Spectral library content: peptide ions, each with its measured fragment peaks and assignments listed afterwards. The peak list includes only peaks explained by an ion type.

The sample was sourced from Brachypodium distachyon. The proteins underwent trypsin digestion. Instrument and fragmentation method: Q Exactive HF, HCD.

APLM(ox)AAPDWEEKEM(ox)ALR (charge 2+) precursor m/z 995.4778
141.103 21 a2
169.097 29 b2
175.119 17 y1
183.149 5 internal PL-CO
211.144 8 internal PL
219.080 13 internal M(ox)A
264.171 13 b3-H2O
282.180 19 b3
290.116 14 internal M(ox)AA
332.164 7 internal LM(ox)A
358.179 34 internal PLM(ox)
359.239 6 y3
365.218 18 b4-CH4SO
403.200 5 internal LM(ox)AA
429.217 57 b4
436.256 24 b5-CH4SO
472.258 31 a5
500.254 61 b5
506.278 8 y4
507.293 46 b6-CH4SO
543.299 29 a6
571.291 66 b6
635.316 9 y5
710.336 8 y11 2+
763.406 6 y6
822.893 7 y14-CH4SO 2+
828.461 5 y7-CH4SO
854.887 6 y14 2+
892.444 5 y7
963.476 45 precursor-CH4SO 2+
986.463 6 precursor-H2O 2+
1021.498 6 y8
1207.575 19 y9
1322.593 6 y10
1355.658 75 y11-CH4SO
1419.659 100 y11
1426.693 19 y12-CH4SO
1490.698 22 y12
1561.714 16 y13
P(correct): 99%

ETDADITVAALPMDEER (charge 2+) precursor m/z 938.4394
175.119 22 y1
213.087 7 b2-H2O
215.140 6 internal IT
231.098 8 b2
288.118 6 internal TDA
302.099 16 internal DAD
304.161 16 y2
328.114 19 b3-H2O
346.125 13 b3
399.150 20 b4-H2O
403.146 20 internal TDAD
415.190 5 y3-H2O
417.162 8 b4
433.203 23 y3
514.177 33 b5-H2O
532.188 26 b5
627.263 10 b6-H2O
645.270 10 b6
728.311 15 b7-H2O
746.323 7 b7
776.324 100 y6
827.377 8 b8-H2O
889.408 40 y7
960.447 48 y8
1031.484 93 y9
1130.550 35 y10
1231.598 65 y11
1459.699 7 y13
P(correct): 99%

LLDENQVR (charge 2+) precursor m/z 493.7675
158.092 11 y1-NH3
175.119 75 y1
199.180 83 a2
227.175 20 b2
342.201 8 b3
516.291 13 y4
645.323 11 y5
760.358 100 y6
873.448 26 y7
P(correct): 99%